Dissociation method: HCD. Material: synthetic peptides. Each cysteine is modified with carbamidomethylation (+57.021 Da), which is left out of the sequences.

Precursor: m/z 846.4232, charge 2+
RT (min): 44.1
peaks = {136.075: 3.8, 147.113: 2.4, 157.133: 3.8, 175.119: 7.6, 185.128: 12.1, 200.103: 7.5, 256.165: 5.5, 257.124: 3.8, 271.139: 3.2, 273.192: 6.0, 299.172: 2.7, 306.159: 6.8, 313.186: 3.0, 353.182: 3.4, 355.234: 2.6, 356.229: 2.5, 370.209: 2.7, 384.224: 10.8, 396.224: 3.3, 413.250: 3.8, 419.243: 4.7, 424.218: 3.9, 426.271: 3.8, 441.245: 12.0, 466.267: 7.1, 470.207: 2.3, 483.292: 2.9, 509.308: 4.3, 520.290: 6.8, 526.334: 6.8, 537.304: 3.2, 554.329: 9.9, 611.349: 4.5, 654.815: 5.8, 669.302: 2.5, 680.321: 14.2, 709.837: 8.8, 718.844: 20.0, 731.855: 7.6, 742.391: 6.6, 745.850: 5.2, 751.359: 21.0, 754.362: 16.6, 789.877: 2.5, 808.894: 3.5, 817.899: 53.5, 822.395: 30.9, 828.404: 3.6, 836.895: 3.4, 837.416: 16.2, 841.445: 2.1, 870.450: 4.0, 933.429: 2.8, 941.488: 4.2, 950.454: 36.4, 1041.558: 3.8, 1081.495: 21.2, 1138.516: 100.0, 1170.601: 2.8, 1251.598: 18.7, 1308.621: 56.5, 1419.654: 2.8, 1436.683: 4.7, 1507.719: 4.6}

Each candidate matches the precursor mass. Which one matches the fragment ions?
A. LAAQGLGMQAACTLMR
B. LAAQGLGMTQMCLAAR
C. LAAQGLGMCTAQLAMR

Answer: A, LAAQGLGMQAACTLMR. Per candidate, the matched b and y ions number 27 for A, 19 for B and 20 for C.

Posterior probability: 99%
Assignments: [(157.133, "a2"), (175.119, "y1"), (185.128, "b2"), (200.103, "int. AQ"), (256.165, "b3"), (257.124, "int. AQG"), (271.139, "int. AAQ"), (299.172, "int. QGL"), (306.159, "y2"), (356.229, "a4"), (370.209, "int. AQGL"), (384.224, "b4"), (413.250, "a5"), (419.243, "y3"), (424.218, "b5-NH3"), (441.245, "b5"), (520.290, "y4"), (526.334, "a6"), (537.304, "b6-NH3"), (554.329, "b6"), (611.349, "b7"), (654.815, "y12++"), (680.321, "y5"), (709.837, "y13-H2O++"), (718.844, "y13++"), (742.391, "b8"), (745.850, "y14-NH3++"), (751.359, "y6"), (754.362, "y14++"), (789.877, "y15++"), (822.395, "y7"), (837.416, "precursor-H2O++"), (870.450, "b9"), (933.429, "y8-NH3"), (941.488, "b10"), (950.454, "y8"), (1081.495, "y9"), (1138.516, "y10"), (1251.598, "y11"), (1308.621, "y12"), (1419.654, "y13-NH3"), (1436.683, "y13"), (1507.719, "y14")]